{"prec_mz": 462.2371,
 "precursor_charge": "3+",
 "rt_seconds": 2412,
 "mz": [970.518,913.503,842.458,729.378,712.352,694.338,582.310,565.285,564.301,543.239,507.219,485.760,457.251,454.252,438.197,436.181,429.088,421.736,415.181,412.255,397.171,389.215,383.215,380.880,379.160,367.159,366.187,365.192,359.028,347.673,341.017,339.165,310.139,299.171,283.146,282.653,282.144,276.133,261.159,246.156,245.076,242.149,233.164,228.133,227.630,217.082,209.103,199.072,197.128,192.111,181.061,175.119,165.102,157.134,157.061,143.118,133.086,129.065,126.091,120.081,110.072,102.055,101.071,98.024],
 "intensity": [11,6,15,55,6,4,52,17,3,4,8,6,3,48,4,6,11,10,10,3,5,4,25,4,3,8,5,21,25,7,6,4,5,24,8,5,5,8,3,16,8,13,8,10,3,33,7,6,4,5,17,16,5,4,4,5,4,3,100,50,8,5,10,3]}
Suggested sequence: DEK(ac)GALFQAHAR [99%]
Formula: C60H93N19O19
Theoretical neutral mass: 1383.6895 Da
Precursor mass error: -0.0 ppm
Backbone bonds with an ion: 10 of 11
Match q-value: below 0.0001
Explained peaks: 175.119 = y1, 246.156 = y2, 383.215 = y3, 192.111 = y3^2, 454.252 = y4, 227.630 = y4^2, 582.310 = y5, 729.378 = y6, 365.192 = y6^2, 842.458 = y7, 421.736 = y7^2, 913.503 = y8, 457.251 = y8^2, 970.518 = y9, 485.760 = y9^2, 380.880 = y10^3, 245.076 = b2, 415.181 = b3, 543.239 = b5, 366.187 = y3-17, 565.285 = y5-17, 283.146 = y5-17^2, 712.352 = y6-17, 397.171 = b3-18, 217.082 = a2, 129.065 = internal GA, 209.103 = internal AH, 228.133 = internal K(ac)G, 233.164 = internal LF-28, 242.149 = internal GAL, 261.159 = internal LF, 276.133 = internal FQ, 299.171 = internal K(ac)GA, 389.215 = internal LFQ, 412.255 = internal K(ac)GAL, 101.071 = imm(Q), 102.055 = imm(E), 110.072 = imm(H), 120.081 = imm(F), 126.091 = imm(K(ac)-17), 143.118 = imm(K(ac))

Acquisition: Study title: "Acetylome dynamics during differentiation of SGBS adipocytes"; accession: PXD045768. Biological source: Homo sapiens. Experimental condition: strain: SGBS; material: differentiating adipocytes (cells); treatment: adipogenic differentiation; extract: acetyl-lysine immunoaffinity enriched peptides. Digestion was done with trypsin. For these measurements the instrument was Q Exactive HF.